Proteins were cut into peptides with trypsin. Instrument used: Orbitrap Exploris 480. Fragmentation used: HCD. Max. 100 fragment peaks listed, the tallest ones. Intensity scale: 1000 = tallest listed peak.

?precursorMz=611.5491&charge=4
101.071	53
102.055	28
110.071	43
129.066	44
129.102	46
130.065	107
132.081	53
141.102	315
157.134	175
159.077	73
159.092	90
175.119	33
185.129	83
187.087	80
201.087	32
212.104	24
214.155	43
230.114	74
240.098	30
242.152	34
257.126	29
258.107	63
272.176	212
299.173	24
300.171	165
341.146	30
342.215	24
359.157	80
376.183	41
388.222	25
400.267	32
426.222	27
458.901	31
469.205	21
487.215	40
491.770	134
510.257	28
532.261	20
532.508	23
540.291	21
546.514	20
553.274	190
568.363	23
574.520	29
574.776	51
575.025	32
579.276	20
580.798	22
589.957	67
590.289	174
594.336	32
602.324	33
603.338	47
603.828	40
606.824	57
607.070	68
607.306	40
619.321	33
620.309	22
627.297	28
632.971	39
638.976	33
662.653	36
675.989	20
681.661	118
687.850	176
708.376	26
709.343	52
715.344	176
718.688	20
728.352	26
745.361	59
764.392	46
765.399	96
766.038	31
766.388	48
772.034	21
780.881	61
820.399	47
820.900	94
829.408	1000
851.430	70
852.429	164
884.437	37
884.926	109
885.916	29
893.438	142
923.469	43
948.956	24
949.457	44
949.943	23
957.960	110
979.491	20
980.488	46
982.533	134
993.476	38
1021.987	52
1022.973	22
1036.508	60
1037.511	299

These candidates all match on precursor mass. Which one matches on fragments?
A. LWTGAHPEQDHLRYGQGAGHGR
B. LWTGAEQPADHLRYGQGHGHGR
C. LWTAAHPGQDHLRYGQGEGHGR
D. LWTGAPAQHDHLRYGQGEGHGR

B, which is LWTGAEQPADHLRYGQGHGHGR.

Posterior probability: 0.99
Peak labels:
829.408,y(15)++
272.176,a(2)
553.274,y(15)+++
687.850,y(12)++
715.344,y(20)+++
300.171,b(2)
893.438,y(16)++
681.661,y(19)+++
957.960,y(17)++
884.926,y(16)-NH3++
820.900,y(15)-NH3++
159.092,W immonium
359.157,int TGAE
230.114,int TGA
159.077,int TG
258.107,int EQ
780.881,y(14)++
745.361,y(13)++
101.071,Q immonium
1021.987,y(19)++
820.399,y(15)-H2O++
129.066,int GA
949.457,y(17)-H2O++ isotope
110.071,H immonium
993.476,y(18)++
884.437,y(16)-H2O++
662.653,y(18)+++
619.321,y(11)++
638.976,y(17)+++
175.119,y(1)
201.087,int AE
458.901,y(12)+++
240.098,int EQ-H2O
102.055,E immonium
426.222,y(4)
212.104,int TGA-H2O
948.956,y(17)-H2O++
620.309,y(6)
Looks chimeric with: ALGGASGGYVSGPK/2 at m/z 610.82, with b(2) 185.129, b(3) 242.152, b(4) 299.173, y(4) 388.222, y(8) 764.392, y(9) 851.430, y(11) 979.491, y(12) 1036.508